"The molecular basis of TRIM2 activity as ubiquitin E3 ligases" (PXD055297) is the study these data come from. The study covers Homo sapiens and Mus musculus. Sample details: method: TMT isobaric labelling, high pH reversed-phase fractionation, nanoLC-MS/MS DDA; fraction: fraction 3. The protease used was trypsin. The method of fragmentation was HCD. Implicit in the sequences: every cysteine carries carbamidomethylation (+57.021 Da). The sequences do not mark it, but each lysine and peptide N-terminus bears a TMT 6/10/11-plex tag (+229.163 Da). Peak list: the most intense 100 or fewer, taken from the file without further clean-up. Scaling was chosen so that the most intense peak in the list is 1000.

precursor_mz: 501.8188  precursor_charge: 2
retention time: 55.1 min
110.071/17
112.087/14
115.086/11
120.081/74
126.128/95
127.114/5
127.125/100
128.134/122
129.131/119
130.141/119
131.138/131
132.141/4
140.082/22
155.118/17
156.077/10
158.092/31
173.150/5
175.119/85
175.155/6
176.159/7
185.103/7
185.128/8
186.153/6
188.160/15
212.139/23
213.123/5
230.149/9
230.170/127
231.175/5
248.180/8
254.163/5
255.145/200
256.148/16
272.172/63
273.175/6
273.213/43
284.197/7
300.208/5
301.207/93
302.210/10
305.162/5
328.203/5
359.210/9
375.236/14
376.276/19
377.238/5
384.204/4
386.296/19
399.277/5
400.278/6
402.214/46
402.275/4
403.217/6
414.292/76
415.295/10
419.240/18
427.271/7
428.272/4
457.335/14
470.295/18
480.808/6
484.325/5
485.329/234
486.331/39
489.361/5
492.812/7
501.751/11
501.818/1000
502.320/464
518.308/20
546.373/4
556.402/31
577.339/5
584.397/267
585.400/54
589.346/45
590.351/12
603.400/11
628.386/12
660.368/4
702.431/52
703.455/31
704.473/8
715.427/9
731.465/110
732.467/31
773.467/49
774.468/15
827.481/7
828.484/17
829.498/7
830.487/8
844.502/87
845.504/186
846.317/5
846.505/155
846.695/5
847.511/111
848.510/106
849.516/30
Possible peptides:
1. AIAVFPR	99%
Chemical formula: C45[13C]4H80N11[15N]O10; Bonds covered: 6 of 6; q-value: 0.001; Neutral mass: 1001.623 Da
Peak identities: {"112.087": "Imm-R-NH3", "120.081": "Imm-F", "126.128": "reporter", "127.125": "reporter", "128.134": "reporter", "129.131": "reporter", "130.141": "reporter", "131.138": "reporter", "132.141": "reporter isotope", "158.092": "y1-NH3", "175.119": "y1", "185.128": "internal IA", "230.170": "cleaved tag", "231.175": "cleaved tag isotope", "254.163": "y2-H2O", "255.145": "y2-NH3", "256.148": "y2-NH3 isotope", "272.172": "y2", "273.175": "y2 isotope", "273.213": "a1", "284.197": "internal IAV", "301.207": "b1", "302.210": "b1 isotope", "386.296": "a2", "402.214": "y3-NH3", "403.217": "y3-NH3 isotope", "414.292": "b2", "415.295": "b2 isotope", "419.240": "y3", "457.335": "a3", "485.329": "b3", "486.331": "b3 isotope", "492.812": "precursor-H2O++", "501.818": "precursor++", "502.320": "precursor++ isotope", "518.308": "y4", "556.402": "a4", "584.397": "b4", "585.400": "b4 isotope", "589.346": "y5", "590.351": "y5 isotope", "702.431": "y6", "731.465": "b5", "732.467": "b5 isotope"}